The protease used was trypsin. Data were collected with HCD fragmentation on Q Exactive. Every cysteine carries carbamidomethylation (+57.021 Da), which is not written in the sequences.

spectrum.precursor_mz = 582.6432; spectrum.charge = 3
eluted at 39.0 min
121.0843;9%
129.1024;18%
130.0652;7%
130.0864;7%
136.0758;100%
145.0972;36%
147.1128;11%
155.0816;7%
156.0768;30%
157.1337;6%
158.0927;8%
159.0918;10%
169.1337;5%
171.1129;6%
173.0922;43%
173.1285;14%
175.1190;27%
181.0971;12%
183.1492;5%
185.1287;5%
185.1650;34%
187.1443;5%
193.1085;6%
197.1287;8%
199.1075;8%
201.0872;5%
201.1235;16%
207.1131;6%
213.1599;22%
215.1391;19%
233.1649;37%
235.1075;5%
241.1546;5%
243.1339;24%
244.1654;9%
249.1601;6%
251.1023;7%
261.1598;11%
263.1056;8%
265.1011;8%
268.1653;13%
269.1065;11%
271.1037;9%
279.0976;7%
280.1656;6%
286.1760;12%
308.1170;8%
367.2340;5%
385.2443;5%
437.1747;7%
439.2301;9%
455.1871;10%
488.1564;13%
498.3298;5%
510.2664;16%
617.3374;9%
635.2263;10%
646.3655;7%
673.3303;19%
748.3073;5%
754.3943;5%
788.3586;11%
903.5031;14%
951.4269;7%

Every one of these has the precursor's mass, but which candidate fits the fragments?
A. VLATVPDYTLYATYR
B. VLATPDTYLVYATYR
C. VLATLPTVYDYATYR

C, i.e. VLATLPTVYDYATYR. How many b and y ions match? 6 for A, 6 for B and 9 for C.

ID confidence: confident, 99%
Annotation:
mz,ion
175.1190,y1 +R
439.2301,y3 +TY
510.2664,y4 +A
673.3303,y5 +Y
788.3586,y6 +D
951.4269,y7 +Y
213.1599,b2 +VL
385.2443,b4 +AT
498.3298,b5 +L
158.0927,y1-NH3
367.2340,b4-H2O
185.1650,a2
268.1653,internal LAT-H2O
286.1760,internal LAT
136.0758,imm. Y